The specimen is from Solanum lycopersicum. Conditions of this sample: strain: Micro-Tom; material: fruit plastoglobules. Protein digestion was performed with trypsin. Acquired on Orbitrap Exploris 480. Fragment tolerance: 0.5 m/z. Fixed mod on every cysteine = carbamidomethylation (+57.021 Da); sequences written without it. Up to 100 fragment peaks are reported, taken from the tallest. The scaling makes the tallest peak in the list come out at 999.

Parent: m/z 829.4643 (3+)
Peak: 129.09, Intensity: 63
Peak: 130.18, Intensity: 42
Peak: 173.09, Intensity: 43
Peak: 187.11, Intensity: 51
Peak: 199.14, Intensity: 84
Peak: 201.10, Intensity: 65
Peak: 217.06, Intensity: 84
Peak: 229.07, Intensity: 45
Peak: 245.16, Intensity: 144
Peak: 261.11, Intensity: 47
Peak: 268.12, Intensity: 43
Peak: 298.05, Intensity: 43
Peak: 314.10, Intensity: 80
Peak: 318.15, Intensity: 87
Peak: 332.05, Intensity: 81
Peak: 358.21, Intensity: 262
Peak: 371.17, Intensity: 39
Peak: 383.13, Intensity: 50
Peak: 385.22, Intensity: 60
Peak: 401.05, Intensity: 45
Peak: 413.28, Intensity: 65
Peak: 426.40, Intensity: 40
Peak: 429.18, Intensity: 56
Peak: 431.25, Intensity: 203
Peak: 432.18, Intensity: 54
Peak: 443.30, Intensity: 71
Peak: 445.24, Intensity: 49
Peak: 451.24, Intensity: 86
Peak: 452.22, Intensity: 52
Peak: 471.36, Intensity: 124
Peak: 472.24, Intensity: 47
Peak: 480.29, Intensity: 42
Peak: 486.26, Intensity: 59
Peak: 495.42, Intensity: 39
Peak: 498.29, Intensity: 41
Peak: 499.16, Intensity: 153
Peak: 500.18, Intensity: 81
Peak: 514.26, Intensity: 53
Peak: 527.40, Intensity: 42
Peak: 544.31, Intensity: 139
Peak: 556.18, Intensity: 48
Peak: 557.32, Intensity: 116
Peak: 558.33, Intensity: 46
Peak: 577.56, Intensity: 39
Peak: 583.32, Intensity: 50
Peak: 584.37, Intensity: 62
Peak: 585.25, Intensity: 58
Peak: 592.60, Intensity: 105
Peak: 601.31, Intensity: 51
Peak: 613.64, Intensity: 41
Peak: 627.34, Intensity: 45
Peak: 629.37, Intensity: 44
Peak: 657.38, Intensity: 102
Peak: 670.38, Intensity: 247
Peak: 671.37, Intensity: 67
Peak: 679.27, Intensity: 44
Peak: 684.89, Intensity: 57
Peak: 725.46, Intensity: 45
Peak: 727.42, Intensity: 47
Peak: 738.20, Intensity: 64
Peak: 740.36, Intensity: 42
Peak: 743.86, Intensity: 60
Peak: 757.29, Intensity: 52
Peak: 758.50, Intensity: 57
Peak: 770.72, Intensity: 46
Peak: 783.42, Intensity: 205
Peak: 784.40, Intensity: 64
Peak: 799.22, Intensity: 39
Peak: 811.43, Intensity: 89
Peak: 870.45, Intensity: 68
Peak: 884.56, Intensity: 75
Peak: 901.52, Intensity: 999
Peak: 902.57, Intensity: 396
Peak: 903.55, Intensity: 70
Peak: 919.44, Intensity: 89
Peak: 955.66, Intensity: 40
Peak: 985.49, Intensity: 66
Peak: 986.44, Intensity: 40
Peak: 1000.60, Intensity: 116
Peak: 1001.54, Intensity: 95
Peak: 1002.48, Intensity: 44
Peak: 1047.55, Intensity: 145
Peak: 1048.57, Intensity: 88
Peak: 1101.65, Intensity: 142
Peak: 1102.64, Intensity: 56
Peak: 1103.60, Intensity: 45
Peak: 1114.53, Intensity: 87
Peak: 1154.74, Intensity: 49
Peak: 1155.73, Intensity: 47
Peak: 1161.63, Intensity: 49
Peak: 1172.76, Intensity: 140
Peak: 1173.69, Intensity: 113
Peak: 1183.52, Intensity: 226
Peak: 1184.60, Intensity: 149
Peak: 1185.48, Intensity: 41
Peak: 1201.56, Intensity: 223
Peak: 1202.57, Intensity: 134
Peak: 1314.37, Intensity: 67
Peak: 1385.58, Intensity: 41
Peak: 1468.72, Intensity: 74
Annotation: y2 261.11, y3 318.15, y4 431.25, y5 544.31, y6 657.38, y8 901.52, y8^2 451.24, y9 1000.60, y10 1101.65, y11 1172.76, b3 371.17, b4 486.26, b5 557.32, b6 670.38, b7 783.42, b8 870.45, b9 985.49, b10 1114.53, b11 1201.56, b11^2 601.31, b14^2 743.86, y1-H2O 129.09, y4-H2O 413.28, b11-H2O 1183.52, b14-H2O 1468.72, y4 iso1 432.18, b5 iso1 558.33, b6 iso1 671.37, y8 iso1 902.57, b9 iso1 986.44, y10 iso1 1102.64, y11 iso1 1173.69, b11-H2O iso1 1184.60, b11 iso1 1202.57
Match: KELDALLSDESLATVPFLILGNK
Confidence in the match: very high
Mods: none
Elemental formula: C113H188N26O36
Theoretical neutral mass: 2485.3680 Da
Intensity explained: 53%
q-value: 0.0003
Observed mass: 2485.371 Da